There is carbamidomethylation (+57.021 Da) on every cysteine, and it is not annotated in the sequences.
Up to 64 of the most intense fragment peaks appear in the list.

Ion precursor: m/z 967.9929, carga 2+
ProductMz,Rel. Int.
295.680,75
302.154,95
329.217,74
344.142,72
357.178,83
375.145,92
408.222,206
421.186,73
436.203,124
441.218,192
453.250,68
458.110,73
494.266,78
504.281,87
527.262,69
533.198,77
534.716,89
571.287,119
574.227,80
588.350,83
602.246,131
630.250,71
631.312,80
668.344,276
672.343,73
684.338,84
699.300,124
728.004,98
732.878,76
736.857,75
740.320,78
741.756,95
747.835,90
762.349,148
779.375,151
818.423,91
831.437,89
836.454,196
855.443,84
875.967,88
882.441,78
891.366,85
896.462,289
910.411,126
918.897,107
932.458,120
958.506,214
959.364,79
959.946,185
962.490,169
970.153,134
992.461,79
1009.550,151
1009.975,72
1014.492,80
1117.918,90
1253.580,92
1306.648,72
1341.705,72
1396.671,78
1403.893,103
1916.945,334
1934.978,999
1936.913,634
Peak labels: 441.218 (y_3+), 668.344 (y_5+), 762.349 (b_8-NH3+), 779.375 (b_8+), 855.443 (y_15-NH3++), 896.462 (y_7+), 1009.550 (y_8+), 1934.978 (precursor+)
ID: [-17.0265]-QPGGITNQFLLDNLEHR
Match probability: 90%
Formula: C85H131N25O27 | Theoretical neutral mass: 1933.9646 Da | Mass error: +3.4 ppm | Intensity explained: 27% | Bond coverage: 5 of 16 | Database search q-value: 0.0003 | Taxon: Mus musculus

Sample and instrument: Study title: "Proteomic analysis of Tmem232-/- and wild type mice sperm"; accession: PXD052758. Derived from Mus musculus. Enzymatic digestion was performed using trypsin. Acquisition instrument: timsTOF Pro. Processing: isotope clusters collapsed and converted to charge 1; other peaks left as measured.